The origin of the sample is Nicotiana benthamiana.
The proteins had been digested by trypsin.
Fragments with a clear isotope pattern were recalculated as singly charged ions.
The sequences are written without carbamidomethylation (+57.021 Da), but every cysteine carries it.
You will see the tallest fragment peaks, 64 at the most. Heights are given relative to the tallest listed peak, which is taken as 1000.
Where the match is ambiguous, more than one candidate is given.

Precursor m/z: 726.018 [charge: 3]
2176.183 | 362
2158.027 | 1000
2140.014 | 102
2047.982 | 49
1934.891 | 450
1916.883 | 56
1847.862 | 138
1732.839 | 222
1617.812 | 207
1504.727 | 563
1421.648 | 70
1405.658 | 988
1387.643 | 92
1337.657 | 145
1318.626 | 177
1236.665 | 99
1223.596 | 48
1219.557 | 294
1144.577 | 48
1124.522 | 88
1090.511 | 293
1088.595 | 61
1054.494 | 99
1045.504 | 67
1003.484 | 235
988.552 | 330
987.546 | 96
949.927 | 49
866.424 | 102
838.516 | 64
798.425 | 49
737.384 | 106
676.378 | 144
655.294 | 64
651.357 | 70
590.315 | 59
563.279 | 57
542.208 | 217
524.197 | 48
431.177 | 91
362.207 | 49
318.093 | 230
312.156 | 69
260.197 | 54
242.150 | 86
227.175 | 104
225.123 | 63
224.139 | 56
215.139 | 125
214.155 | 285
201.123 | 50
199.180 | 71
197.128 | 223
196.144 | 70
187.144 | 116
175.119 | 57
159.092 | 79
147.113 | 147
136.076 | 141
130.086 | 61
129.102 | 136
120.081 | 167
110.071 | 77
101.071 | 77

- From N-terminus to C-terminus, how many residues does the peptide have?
  19 amino acid residues.

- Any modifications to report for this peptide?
  The answer is no.

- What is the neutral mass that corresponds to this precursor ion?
  Computed: 2175.032 Da. Method: (m/z − 1.00728) × 3.

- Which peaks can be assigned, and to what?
  a1 101.071; H immonium 110.071; F immonium 120.081; y1-H2O 129.102; y1-NH3 130.086; y1 147.113; LS internal 201.123; a2 214.155; b2-H2O 224.139; b2-NH3 225.123; b2 242.150; y2 260.197; b3-NH3 312.156; SDD internal 318.093; LSDD internal 431.177; b5-NH3 542.208; y5 590.315; b6-NH3 655.294; y6 737.384; y7 866.424; b17-H2O++ 949.927; y8 1003.484; y9 1090.511; y10 1219.557; y11 1318.626; y12-H2O 1387.643; y12 1405.658; b13-H2O 1421.648; y13 1504.727; y14 1617.812; y15 1732.839; y16 1847.862; y17 1934.891; y18 2047.982

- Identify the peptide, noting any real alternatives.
  QLSDDLVSVESHEFSENLK
Match probability: 99%
Also possible: none

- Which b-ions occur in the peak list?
  b2.

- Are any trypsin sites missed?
  Missed cleavages: none.